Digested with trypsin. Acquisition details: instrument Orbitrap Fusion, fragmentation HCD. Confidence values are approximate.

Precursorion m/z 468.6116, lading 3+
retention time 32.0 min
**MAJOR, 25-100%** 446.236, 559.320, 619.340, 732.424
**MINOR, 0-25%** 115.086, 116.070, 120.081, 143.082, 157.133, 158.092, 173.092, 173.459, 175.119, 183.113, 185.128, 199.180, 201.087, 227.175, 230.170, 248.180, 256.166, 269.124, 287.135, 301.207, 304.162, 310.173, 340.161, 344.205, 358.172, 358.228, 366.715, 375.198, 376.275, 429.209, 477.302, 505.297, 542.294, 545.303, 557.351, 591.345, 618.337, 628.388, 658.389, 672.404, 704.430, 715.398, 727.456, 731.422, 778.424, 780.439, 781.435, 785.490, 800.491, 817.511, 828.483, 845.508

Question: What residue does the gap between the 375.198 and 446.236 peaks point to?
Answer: The observed gap, 71.038, agrees with the residue mass of alanine (A), 71.037.

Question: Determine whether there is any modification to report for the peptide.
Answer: The answer is yes: a TMT 6/10/11-plex tag on the N-terminus.

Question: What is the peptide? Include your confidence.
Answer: [+229.1629]-AGFNLLLAAER
Reliability: very strong, 99%
Other candidates: none

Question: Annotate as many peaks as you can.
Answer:
mz,ion
619.34,b4
559.32,y5
732.42,b5
446.24,y4
672.40,y6
505.30,b3
704.43,a5
175.12,y1
375.20,y3
358.23,b2
845.51,b6
591.35,a4
120.08,Imm-F
358.17,y3-NH3
230.17,intact tag
287.14,y2-NH3
477.30,a3
199.18,int LL-CO
185.13,int LA
429.21,y4-NH3
158.09,y1-NH3
227.18,int LL
542.29,y5-NH3
304.16,y2
201.09,int AE
785.49,y7
715.40,b5-NH3
301.21,b1
828.48,b6-NH3
256.17,int LAA
115.09,int AA-CO
157.13,int LA-CO
143.08,int AA
817.51,a6
173.09,int AE-CO